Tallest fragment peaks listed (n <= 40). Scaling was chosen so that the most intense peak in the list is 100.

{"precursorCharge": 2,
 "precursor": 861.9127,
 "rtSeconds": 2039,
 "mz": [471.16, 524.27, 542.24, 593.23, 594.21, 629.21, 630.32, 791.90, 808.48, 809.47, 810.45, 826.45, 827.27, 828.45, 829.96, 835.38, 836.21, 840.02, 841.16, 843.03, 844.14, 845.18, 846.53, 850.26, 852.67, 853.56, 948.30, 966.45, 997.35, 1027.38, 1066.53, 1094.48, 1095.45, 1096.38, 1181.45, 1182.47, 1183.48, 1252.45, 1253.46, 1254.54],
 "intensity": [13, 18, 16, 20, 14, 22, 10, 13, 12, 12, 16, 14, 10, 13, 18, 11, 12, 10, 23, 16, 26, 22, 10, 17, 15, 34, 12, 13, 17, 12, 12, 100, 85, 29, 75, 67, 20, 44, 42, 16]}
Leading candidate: TGQALASPGSC[+57.0215]LEEFR, 90%
Protein match: Collagen alpha-3(IV) chain (COL4A3, Q01955)
Specificity: one end was not made by the enzyme
Order not shown by the fragments: T1-L5, G9-R16
Fragment annotation:
- y9, 1094.48
- y9 iso1, 1095.45
- y10, 1181.45
- y10 iso1, 1182.47
- y11, 1252.45
- y11 iso1, 1253.46
- b7, 629.21
- b6-H2O, 524.27
- y8, 997.35
- b6, 542.24
- b5, 471.16
- y6-H2O, 835.38
- b7 iso1, 630.32

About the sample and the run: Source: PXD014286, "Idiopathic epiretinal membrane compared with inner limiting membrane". Material from Homo sapiens was analysed. Digest: trypsin. Fragmentation by CID; spectra measured on Orbitrap Fusion. Fragment m/z values are accurate only to about 0.5.